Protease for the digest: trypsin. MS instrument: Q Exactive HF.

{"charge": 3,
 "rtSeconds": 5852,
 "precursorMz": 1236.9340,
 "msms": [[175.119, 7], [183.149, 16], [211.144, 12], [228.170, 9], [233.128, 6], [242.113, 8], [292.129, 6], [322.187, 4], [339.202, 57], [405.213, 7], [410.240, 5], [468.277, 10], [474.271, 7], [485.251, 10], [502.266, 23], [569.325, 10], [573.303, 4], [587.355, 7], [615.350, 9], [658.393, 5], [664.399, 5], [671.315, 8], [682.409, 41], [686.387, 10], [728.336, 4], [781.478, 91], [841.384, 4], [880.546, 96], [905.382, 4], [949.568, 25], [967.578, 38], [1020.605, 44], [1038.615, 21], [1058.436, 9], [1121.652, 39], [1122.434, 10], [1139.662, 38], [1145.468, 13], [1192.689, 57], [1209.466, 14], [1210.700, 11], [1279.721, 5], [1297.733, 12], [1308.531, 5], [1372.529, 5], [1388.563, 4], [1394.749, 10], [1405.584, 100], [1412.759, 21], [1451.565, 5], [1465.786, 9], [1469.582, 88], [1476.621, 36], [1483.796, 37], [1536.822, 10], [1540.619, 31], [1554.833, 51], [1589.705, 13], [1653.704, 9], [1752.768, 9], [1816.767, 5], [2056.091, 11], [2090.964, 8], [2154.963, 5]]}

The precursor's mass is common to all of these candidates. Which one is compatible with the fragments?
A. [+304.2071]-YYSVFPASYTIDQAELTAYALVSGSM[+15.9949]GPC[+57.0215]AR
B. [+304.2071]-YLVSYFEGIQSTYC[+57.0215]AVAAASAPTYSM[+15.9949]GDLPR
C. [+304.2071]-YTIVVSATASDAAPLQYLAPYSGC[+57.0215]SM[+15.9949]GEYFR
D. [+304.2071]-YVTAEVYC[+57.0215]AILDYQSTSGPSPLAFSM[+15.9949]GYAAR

The answer is C, [+304.2071]-YTIVVSATASDAAPLQYLAPYSGC[+57.0215]SM[+15.9949]GEYFR. For the b and y ions, the match counts are 3 for A, 2 for B, 27 for C and 2 for D.

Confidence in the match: near certain
What each peak is:
175.12 → y1
183.15 → internal PL-CO
211.14 → internal PL
292.13 → internal QY
322.19 → y2
339.20 → internal PLQ
405.21 → internal LQY
410.24 → internal APLQ
468.28 → b1
485.25 → y3
502.27 → internal PLQY
569.33 → b2
615.35 → internal PLQYL
664.40 → b3-H2O
671.32 → y5
682.41 → b3
686.39 → internal PLQYLA
781.48 → b4
841.38 → y7-CH4SO
880.55 → b5
905.38 → y7
949.57 → b6-H2O
967.58 → b6
1020.61 → b7-H2O
1038.62 → b7
1058.44 → y9-CH4SO
1121.65 → b8-H2O
1122.43 → y9
1139.66 → b8
1145.47 → y10-CH4SO
1192.69 → b9-H2O
1209.47 → y10
1210.70 → b9
1279.72 → b10-H2O
1297.73 → b10
1308.53 → y11-CH4SO
1372.53 → y11
1394.75 → b11-H2O
1405.58 → y12-CH4SO
1412.76 → b11
1451.57 → y12-H2O
1465.79 → b12-H2O
1469.58 → y12
1476.62 → y13-CH4SO
1483.80 → b12
1536.82 → b13-H2O
1540.62 → y13
1554.83 → b13
1589.71 → y14-CH4SO
1653.70 → y14
1752.77 → y15-CH4SO
1816.77 → y15
2056.09 → b17
2090.96 → y18-CH4SO
2154.96 → y18